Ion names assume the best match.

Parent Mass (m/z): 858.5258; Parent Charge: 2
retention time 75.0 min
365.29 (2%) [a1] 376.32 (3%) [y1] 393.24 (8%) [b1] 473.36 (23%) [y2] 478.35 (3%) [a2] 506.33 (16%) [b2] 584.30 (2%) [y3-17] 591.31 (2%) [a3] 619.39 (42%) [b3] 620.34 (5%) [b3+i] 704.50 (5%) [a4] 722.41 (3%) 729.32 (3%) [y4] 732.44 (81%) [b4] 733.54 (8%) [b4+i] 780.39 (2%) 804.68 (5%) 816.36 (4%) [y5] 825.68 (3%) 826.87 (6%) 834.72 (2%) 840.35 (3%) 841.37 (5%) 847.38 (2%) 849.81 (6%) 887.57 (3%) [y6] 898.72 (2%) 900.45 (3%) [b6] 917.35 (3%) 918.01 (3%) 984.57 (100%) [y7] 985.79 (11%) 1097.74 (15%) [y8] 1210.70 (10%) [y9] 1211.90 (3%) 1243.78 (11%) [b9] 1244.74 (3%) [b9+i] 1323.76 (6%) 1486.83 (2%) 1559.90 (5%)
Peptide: [+229.1629]-YILIPASQQPK[+229.1629]
Match confidence: 99%
Competing matches: n/a
PTMs: a TMT 6/10/11-plex tag on the N-terminus and a TMT 6/10/11-plex tag on K11 | Molecular formula: C75[13C]8H136N16[15N]2O20 | Theoretical neutral mass: 1715.0387 Da | Error: -1.0 ppm | Cleavages seen: 9 of 10 | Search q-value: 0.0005 | From protein: Indoleamine 2,3-dioxygenase 1 (IDO1, P14902) | Protein's organism: Homo sapiens | Measured neutral mass: 1715.037 Da

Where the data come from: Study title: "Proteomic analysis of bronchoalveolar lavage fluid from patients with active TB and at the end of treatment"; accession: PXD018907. This sample is of Homo sapiens origin. BALF supernatant filtered, concentrated, albumin/IgG depleted, acetone precipitated, FASP trypsin digestion, TMT 10-plex labelling, pooled, C18 StageTip high-pH fractionation (10 fractions); nanoLC C18, Orbitrap Fusion Lumos, positive DDA SPS-MS3. Experimental condition: material: bronchoalveolar lavage fluid supernatant; mixed groups: active TB pretreatment and end of treatment in one TMT set; extract: albumin and IgG depleted, C18 StageTip fractionated peptides; fraction: fraction 9. The digesting enzyme was trypsin. The peptide ions were fragmented by CID; the mass spectrometer was Orbitrap Fusion Lumos. The fragment scans are low resolution (about ±0.5 m/z).